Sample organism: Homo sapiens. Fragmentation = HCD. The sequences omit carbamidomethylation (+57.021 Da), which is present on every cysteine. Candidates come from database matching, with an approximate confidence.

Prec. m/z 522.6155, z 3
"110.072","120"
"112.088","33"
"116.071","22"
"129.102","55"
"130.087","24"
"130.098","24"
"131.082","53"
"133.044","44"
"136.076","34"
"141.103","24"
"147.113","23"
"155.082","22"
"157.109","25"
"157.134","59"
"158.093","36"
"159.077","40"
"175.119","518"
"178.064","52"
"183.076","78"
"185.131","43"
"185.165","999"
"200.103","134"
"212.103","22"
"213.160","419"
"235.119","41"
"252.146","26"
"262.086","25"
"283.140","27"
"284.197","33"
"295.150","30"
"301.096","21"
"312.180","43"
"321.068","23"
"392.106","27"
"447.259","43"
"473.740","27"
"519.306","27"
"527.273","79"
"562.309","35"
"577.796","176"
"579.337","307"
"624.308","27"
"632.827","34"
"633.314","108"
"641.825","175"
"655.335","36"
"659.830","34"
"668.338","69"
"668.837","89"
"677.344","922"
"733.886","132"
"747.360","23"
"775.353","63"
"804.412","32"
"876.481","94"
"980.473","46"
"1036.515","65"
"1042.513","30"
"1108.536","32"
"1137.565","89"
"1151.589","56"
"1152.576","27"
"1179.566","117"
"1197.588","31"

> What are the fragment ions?
110.072: H immonium, 112.088: R-NH3 immonium, 131.082: internal GT-CO, 133.044: C(cam) immonium, 155.082: internal PG, 157.109: y1-H2O, 158.093: y1-NH3, 159.077: internal GT, 175.119: y1, 185.165: a2, 200.103: internal AQ, 213.160: b2, 262.086: internal TC, 284.197: b3, 295.150: y2-NH3, 312.180: y2, 447.259: y8(2+), 527.273: y9(2+), 562.309: y5-NH3, 577.796: y10(2+), 579.337: y5, 632.827: y11-H2O(2+), 633.314: y11-NH3(2+), 641.825: y11(2+), 668.338: y12-H2O(2+), 668.837: y12-NH3(2+), 677.344: y12(2+), 733.886: y13(2+), 876.481: y8-NH3, 1036.515: y9-NH3, 1137.565: y10-NH3

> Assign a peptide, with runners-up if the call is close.
- VLAQTCGTRPGLHR (secure, 99%)